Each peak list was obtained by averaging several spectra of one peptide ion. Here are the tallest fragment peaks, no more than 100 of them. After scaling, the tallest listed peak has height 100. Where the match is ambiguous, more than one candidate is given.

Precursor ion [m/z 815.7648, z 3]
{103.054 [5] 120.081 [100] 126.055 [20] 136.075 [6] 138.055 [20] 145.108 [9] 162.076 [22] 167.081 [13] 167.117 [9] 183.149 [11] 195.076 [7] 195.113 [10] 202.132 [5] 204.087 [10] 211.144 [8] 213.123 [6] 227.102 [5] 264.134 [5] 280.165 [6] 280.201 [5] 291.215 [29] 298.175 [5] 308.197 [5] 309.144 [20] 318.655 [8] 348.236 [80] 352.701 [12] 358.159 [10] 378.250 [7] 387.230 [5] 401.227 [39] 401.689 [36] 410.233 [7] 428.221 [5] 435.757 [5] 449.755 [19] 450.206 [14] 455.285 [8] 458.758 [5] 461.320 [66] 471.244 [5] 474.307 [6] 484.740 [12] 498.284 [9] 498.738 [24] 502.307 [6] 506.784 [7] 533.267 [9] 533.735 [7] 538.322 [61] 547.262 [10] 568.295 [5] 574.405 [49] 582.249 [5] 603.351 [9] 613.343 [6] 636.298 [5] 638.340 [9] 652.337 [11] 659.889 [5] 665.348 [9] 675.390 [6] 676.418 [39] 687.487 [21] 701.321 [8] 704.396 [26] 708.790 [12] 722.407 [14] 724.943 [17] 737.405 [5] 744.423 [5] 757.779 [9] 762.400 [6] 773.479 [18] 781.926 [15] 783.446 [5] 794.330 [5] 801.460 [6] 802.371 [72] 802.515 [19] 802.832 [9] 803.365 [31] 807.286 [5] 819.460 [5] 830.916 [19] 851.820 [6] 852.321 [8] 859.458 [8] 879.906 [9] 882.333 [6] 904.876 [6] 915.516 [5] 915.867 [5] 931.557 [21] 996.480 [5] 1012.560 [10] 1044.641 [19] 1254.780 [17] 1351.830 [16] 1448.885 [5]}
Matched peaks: 291.22 -> y1 +K(+144.10), 348.24 -> y2 +G, 461.32 -> y3 +L, 574.41 -> y4 +I, 687.49 -> y5 +I, 802.52 -> y6 +D, 931.56 -> y7 +E, 1044.64 -> y8 +L, 1254.78 -> y10 +PI, 1351.83 -> y11 +P, 676.42 -> y11(2+), 1448.89 -> y12 +P, 724.94 -> y12(2+), 773.48 -> y13(2+) +P, 202.13 -> b1 +(+144.10)-G, 455.29 -> b3 +PR, 636.30 -> b4 +T(+79.97), 318.66 -> b4(2+), 701.32 -> b11(2+), 879.91 -> b14(2+) +LED, 538.32 -> b4-98, 802.37 -> b6-98, 882.33 -> b6-18, 401.69 -> b6-98(2+), 996.48 -> b8-98, 498.74 -> b8-98(2+), 652.34 -> b11-98(2+), 830.92 -> b14-98(2+), 167.12 -> internal PP-28, 183.15 -> internal PI-28, 195.11 -> internal PP, 211.14 -> internal PI, 308.20 -> internal PPI, 358.16 -> internal LED, 471.24 -> internal ILED, 502.31 -> internal PPPPI, 568.30 -> internal PILED, 665.35 -> internal PPILED, 145.11 -> intact tag, 803.37 -> b6-98 iso1
Best hit: (+144.10)-GPRT(+79.97)PS(+79.97)PPPPILEDIILGK(+144.10) (99%)
Cleavages seen: 15 of 18
Protein: Zinc finger CCCH domain-containing protein 13 (Zc3h13, E9Q784)
Taxon: Mus musculus
Order not fixed by the main ion series: P2-R3, P5-S6, P10-I11

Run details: Species of origin: Mus musculus. Precursor fragmentation: HCD.